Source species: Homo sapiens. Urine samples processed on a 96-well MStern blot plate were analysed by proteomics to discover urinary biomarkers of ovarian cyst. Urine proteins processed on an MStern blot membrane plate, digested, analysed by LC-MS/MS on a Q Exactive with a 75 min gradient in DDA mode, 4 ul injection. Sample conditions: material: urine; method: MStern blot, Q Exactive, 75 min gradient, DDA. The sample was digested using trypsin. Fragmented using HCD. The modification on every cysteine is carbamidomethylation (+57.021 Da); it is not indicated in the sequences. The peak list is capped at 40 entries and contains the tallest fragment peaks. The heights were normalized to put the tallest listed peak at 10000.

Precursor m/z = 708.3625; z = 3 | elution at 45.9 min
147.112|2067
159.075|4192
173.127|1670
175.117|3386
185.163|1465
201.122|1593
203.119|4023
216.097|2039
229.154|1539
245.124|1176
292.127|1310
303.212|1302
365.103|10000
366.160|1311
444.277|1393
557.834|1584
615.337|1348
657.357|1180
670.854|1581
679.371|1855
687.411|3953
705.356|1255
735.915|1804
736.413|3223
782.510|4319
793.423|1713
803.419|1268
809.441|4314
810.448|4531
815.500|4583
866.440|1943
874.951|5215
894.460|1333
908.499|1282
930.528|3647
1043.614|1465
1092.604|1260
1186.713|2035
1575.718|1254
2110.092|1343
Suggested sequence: TGSQYDIQDAIDKGLVDRK selected as M+1 (85%)
PTMs: none | Elemental formula: C90H148N26O33 | Theoretical neutral mass: 2121.0702 Da | Share of listed intensity explained: 42% | Taxon: Homo sapiens | Stretches of unproven order: T1-G2, S3-Q4, G14-D17
What each peak is:
147.112 y1
303.212 y2
687.411 y6
815.500 y7
930.528 y8
1043.614 y9
557.834 y10²⁺
615.337 y11²⁺
679.371 y12²⁺
735.915 y13²⁺
793.423 y14²⁺
874.951 y15²⁺
159.075 b2
670.854 y12-NH3²⁺
866.440 y15-NH3²⁺
736.413 y13²⁺+i